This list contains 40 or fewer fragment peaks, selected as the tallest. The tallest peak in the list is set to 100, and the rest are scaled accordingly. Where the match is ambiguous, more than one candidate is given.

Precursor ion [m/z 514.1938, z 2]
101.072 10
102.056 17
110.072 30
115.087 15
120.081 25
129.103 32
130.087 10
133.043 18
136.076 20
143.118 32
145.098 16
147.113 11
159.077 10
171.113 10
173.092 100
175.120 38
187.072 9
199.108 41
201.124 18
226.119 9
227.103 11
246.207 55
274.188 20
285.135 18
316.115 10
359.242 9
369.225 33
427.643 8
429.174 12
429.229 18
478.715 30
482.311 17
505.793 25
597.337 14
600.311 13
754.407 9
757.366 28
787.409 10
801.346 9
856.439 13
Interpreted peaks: nothing assigned
Candidate sequences: no confident match
Precursor neutral mass: 1026.373 Da

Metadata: The sample was obtained from Homo sapiens. Sample details: strain: SK-MEL-103; material: cells; treatment: bait: empty vector (FLAG-S); extract: tandem affinity purification (anti-FLAG then S-protein). Proteolysis: trypsin. Mass spectrometer: Q Exactive. Fragmentation method: HCD.